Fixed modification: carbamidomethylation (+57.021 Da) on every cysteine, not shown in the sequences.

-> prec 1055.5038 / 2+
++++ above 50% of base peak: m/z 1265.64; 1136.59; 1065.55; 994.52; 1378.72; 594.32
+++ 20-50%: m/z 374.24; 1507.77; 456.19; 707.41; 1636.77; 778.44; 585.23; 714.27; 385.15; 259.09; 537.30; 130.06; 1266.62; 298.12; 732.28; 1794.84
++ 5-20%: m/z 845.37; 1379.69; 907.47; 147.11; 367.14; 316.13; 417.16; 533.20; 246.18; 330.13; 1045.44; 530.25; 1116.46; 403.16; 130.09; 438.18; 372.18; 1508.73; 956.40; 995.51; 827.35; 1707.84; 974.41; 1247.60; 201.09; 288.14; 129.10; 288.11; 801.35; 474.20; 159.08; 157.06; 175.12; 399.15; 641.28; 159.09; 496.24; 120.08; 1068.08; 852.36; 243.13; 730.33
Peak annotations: y1 +K 147.11, y2 +V 246.18, y4 +GA 374.24, y5 +Y 537.30, y6 +G 594.32, y7 +L 707.41, y8 +A 778.44, y10 +SE 994.52, y11 +A 1065.55, y12 +A 1136.59, y13 +E 1265.64, y14 +L 1378.72, y15 +E 1507.77, y17 +AE 1707.84, b2 +EW 316.13, b3 +S 403.16, b4 +A 474.20, b6 +EE 732.28, b7 +L 845.37, b8 +E 974.41, b9 +A 1045.44, y1-H2O 129.10, y1-NH3 130.09, b2-H2O 298.12, b3-H2O 385.15, b4-H2O 456.19, b5-H2O 585.23, b6-H2O 714.27, b7-H2O 827.35, b8-H2O 956.40, a2 288.14, int(SA) 159.08, int(AE) 201.09, int(EL) 243.13, int(EE) 259.09, int(AEE) 330.13, int(EEL) 372.18, int(SAEE) 417.16, immonium W 159.09
Best match: EWSAEELEAASEALGYGAVK
Probability correct: 99%
Formula: C93H140N22O34; Theoretical neutral mass: 2108.9902 Da; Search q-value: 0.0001; Order not shown by the fragments: E1-W2, S11-E12, G17-A18

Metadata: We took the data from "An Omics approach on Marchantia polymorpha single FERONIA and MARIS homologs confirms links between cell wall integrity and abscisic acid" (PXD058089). Species sampled: Marchantia polymorpha. The proteins underwent trypsin digestion. Instrument used: Q Exactive Plus. Fragmentation used: HCD.